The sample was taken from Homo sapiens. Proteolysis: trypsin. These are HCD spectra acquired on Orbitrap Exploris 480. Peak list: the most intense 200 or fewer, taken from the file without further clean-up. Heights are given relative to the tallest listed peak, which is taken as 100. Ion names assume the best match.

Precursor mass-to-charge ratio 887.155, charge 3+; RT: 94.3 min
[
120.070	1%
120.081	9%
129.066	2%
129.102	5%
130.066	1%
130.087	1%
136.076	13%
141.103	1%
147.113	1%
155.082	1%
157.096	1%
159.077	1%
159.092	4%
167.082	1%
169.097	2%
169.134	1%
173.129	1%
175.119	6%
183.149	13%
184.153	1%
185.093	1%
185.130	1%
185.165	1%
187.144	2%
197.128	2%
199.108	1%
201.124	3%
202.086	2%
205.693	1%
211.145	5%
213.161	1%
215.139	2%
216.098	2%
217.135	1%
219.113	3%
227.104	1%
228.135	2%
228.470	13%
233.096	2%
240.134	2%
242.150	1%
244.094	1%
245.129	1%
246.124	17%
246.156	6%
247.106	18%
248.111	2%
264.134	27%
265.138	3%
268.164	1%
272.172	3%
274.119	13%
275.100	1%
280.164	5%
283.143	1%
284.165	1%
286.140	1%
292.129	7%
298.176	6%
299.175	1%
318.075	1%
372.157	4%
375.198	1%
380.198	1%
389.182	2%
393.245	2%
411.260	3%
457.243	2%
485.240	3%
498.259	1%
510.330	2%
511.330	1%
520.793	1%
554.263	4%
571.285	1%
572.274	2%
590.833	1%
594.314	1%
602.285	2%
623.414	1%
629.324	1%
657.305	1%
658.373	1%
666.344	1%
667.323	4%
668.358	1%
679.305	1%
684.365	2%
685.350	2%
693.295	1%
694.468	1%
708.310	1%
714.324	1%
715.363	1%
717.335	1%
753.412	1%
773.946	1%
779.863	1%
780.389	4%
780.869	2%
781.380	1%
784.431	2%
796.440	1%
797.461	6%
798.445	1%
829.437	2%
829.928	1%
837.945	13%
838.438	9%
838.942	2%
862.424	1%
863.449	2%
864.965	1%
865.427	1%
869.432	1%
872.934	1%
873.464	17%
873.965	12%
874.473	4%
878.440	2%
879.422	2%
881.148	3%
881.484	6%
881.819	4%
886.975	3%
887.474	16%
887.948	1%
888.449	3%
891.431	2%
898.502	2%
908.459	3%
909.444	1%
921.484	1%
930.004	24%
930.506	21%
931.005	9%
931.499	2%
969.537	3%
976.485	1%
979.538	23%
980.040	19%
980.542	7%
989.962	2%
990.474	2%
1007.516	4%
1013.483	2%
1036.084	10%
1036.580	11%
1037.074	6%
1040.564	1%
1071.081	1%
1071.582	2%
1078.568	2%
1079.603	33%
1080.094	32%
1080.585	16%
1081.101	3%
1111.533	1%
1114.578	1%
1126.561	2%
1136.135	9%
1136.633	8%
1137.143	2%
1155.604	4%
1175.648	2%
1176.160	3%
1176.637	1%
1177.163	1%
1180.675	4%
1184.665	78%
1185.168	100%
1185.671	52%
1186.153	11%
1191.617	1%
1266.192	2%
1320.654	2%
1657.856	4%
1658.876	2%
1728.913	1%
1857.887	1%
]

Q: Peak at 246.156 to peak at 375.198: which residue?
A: It works out to 129.042, which fits glutamate (E) (residue mass 129.043).

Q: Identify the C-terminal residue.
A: Arginine [R].

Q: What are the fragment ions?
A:
175.119 → y1
246.156 → y2
375.198 → y3
780.389 → y6
1007.516 → y8
837.945 → y14++
873.464 → y15++
930.004 → y16++
979.538 → y17++
1036.084 → y18++
1079.603 → y19++
1136.135 → y20++
1184.665 → y21++
1266.192 → y22++
292.129 → b2
389.182 → b3
891.431 → y7-NH3
1657.856 → y14-NH3
829.437 → y14-NH3++
921.484 → y16-NH3++
1071.081 → y19-NH3++
1175.648 → y21-H2O++
1176.160 → y21-NH3++
274.119 → b2-H2O
275.100 → b2-NH3
372.157 → b3-NH3
485.240 → b4-NH3
571.285 → b5-H2O
572.274 → b5-NH3
684.365 → b6-H2O
685.350 → b6-NH3
784.431 → b7-NH3
264.134 → a2
881.148 → p-H2O+++
881.484 → p-NH3+++
141.103 → AP-CO internal
169.097 → AP internal
173.129 → IS-CO internal
183.149 → PI-CO internal
185.130 → LA internal
185.165 → LV-CO internal
199.108 → PT internal
201.124 → IS internal
211.145 → PI internal
213.161 → LV internal
228.135 → VQ internal
242.150 → QI internal
280.164 → PIS-H2O internal
298.176 → PIS internal
411.260 → PISL internal
510.330 → PISLV internal
623.414 → PISLVL internal
136.076 → imm Y
184.153 → PI-CO internal M+1
265.138 → a2 M+1
511.330 → PISLV internal M+1
873.965 → y15++ M+1
874.473 → y15++ M+2
881.819 → p-NH3+++ M+1
930.506 → y16++ M+1
931.005 → y16++ M+2
931.499 → y16++ M+3
980.040 → y17++ M+1
980.542 → y17++ M+2
1036.580 → y18++ M+1
1037.074 → y18++ M+2
1071.582 → y19-NH3++ M+1
1136.633 → y20++ M+1
1137.143 → y20++ M+2
1185.168 → y21++ M+1
1185.671 → y21++ M+2

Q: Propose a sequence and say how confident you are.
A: QYPISLVLAPTRELAVQIYEEAR
Probability correct: 0.99